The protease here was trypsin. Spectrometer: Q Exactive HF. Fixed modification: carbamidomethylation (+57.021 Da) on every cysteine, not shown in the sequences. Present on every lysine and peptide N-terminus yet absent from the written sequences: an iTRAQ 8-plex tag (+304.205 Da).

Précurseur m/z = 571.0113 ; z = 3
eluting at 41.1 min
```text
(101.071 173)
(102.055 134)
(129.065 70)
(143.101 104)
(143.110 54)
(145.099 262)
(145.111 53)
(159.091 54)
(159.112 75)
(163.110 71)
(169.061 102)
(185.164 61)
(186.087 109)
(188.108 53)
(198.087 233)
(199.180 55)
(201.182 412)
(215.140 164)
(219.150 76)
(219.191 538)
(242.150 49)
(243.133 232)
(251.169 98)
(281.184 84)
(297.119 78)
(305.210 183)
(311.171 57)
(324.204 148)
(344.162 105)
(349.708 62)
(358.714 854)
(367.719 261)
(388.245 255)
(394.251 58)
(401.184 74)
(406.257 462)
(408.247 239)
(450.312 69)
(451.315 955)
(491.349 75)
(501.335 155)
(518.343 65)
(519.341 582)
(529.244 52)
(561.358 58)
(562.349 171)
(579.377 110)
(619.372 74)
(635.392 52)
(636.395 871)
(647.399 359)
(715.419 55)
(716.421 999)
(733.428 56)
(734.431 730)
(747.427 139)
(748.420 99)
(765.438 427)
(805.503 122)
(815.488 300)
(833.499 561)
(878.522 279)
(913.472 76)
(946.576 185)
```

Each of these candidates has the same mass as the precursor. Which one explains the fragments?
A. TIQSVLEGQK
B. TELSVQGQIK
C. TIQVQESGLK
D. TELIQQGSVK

TIQSVLEGQK, labeled A.

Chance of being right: 0.99
Labelled peaks: imm(Q) 101.07 | imm(E) 102.06 | GQ internal 186.09 | LE-CO internal 215.14 | IQ internal 242.15 | LE internal 243.13 | cleaved tag 305.21 | b1+ 406.26 | y1+ 451.32 | a2+ 491.35 | b2-H2O+ 501.34 | b2+ 519.34 | y2-NH3+ 562.35 | y2+ 579.38 | y3-NH3+ 619.37 | y3+ 636.40 | b3+ 647.40 | b4-H2O+ 716.42 | b4+ 734.43 | y4-H2O+ 747.43 | y4-NH3+ 748.42 | y4+ 765.44 | a5+ 805.50 | b5-H2O+ 815.49 | b5+ 833.50 | y5+ 878.52 | b6+ 946.58